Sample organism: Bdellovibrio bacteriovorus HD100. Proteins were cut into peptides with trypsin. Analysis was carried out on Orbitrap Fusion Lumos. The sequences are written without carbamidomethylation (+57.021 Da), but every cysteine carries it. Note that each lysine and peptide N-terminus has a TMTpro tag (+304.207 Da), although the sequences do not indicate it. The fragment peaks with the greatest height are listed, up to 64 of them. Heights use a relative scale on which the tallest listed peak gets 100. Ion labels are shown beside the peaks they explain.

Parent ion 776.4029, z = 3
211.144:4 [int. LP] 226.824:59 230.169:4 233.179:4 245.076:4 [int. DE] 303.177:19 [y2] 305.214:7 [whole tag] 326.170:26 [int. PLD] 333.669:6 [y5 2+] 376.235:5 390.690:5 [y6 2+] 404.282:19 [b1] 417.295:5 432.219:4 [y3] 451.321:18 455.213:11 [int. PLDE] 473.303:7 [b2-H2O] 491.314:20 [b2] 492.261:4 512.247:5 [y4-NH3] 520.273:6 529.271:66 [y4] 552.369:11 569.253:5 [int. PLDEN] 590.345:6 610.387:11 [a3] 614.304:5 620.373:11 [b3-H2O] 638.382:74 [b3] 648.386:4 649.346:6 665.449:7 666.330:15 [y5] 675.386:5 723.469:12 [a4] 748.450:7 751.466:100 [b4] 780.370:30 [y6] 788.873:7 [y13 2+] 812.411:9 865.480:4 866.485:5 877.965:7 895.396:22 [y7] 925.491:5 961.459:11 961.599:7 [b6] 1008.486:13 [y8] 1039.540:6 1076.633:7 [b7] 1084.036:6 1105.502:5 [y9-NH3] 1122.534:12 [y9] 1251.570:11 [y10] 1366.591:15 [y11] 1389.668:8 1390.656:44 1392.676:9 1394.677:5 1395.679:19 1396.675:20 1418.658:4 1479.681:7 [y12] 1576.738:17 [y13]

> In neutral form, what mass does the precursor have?
The expression (m/z − 1.00728) × 3 evaluates to 2326.187 Da.

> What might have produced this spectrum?
#1 VSFLPLDENLDNHPEQR | very high